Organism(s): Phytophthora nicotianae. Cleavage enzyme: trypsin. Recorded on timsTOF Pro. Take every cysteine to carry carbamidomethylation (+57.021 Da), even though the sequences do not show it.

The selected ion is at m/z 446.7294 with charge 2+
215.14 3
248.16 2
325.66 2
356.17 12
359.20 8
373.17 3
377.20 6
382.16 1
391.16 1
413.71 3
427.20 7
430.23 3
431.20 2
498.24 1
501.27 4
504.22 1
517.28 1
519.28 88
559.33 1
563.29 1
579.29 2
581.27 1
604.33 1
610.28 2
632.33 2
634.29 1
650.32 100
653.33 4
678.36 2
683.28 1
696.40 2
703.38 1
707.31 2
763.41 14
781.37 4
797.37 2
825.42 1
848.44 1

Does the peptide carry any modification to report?
No reportable modification.

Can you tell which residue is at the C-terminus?
Lysine, symbol K.

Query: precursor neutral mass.
Applying (m/z − 1.00728) × 2 yields 891.444 Da.

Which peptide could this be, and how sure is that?
1. ELMAAETK, probability 99%

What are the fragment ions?
215.14 = a(2), 248.16 = y(2), 325.66 = y(6)++, 356.17 = b(3)-H2O, 359.20 = y(3)-H2O, 377.20 = y(3), 427.20 = b(4)-H2O, 430.23 = y(4)-H2O, 498.24 = b(5)-H2O, 501.27 = y(5)-H2O, 519.28 = y(5), 650.32 = y(6), 763.41 = y(7)

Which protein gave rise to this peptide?
V-type proton ATPase subunit G (AM587_10006518, W2G8G5), residues 9 to 16; it is shared, with other genes numbering 1.

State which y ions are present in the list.
y2, y3, y5, y6 and y7.

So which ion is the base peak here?
The peak at m/z 650.32 is assigned to y(6), which represents the last 6 residues (MAAETK), charge 1+.